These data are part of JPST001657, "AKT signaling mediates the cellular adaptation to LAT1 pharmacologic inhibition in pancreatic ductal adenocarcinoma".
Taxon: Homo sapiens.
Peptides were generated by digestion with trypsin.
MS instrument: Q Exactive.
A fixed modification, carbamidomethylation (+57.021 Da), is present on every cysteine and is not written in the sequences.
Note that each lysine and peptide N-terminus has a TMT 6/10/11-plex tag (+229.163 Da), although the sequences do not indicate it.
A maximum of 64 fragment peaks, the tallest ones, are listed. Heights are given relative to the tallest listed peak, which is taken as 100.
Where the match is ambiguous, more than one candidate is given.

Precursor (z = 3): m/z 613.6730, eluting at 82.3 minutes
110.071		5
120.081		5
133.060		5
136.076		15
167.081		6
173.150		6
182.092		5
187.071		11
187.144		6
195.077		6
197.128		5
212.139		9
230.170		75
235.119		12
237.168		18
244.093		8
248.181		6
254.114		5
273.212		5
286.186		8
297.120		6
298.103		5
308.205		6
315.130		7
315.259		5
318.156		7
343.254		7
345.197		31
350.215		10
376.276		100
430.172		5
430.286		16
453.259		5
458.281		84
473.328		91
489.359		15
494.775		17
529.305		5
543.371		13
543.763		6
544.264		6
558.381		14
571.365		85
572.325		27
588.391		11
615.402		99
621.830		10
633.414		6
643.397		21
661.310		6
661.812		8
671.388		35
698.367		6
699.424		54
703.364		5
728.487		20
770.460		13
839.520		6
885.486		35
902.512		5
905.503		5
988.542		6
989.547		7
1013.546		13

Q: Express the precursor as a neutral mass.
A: 1837.997 Da = 3 × (m/z − 1.00728).

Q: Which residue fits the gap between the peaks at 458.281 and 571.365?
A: The step is 113.084; leucine or isoleucine (L/I) has residue mass 113.084 and matches it.

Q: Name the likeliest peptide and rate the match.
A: DLLQADQLGS(+79.97)LK (confidence 0.99)

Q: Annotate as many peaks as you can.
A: 187.07 is internal-AD; 230.17 is intact tag; 244.09 is internal-DQ; 308.21 is y4-H3PO4^2+; 315.13 is internal-QAD; 345.20 is b1; 376.28 is y1; 430.29 is a2; 458.28 is b2; 489.36 is y2; 543.37 is a3; 558.38 is y3-H3PO4; 571.37 is b3; 615.40 is y4-H3PO4; 699.42 is b4; 728.49 is y5-H3PO4; 770.46 is b5; 885.49 is b6; 1013.55 is b7

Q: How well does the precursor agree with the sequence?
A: m/z (calc) = 613.6725; error = +0.8 ppm.

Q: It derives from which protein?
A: Nuclear pore complex protein Nup133 (NUP133, Q8WUM0), residues 1124 to 1135.

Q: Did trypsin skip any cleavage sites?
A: Count: 0.